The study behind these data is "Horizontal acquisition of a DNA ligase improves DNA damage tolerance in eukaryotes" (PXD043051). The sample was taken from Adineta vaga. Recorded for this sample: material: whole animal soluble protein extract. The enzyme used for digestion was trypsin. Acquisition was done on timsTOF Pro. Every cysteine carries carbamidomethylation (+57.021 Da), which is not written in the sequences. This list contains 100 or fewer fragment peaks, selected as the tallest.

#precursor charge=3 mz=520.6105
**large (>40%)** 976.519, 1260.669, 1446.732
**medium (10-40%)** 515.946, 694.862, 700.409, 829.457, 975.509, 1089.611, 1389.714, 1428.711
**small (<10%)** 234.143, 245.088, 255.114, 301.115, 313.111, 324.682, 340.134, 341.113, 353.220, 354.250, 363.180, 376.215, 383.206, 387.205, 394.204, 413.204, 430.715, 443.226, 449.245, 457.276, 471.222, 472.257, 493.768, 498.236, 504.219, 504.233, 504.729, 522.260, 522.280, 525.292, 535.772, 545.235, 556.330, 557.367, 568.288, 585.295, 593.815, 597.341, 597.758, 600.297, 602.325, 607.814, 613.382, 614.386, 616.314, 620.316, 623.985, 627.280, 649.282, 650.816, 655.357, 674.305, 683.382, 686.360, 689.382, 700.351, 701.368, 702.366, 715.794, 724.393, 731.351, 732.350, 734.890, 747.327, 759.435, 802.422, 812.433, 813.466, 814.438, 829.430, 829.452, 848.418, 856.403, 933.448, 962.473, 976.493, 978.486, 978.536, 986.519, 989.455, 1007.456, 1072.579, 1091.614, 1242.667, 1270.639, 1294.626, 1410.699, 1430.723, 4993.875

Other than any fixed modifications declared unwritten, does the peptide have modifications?
Modifications to report: none.

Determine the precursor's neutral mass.
A neutral mass of 1558.810 Da follows from (m/z − 1.00728) × 3.

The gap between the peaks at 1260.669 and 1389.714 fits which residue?
The spacing of 129.045 matches glutamate (E), whose residue mass is 129.043.

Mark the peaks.
457.276,y4
613.382,y5
700.409,y6
829.452,y7
976.519,y8
1089.611,y9
602.325,y10++
1260.669,y11
1389.714,y12
1446.732,y13
471.222,b5
683.382,y6-NH3
812.433,y7-NH3
1072.579,y9-NH3
593.815,y10-NH3++
1242.667,y11-H2O
686.360,y12-H2O++
1428.711,y13-H2O
443.226,a5
301.115,EGN internal

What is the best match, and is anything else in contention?
LGEGNLFESRPNVK
How sure: confident, 99%
Competing matches: none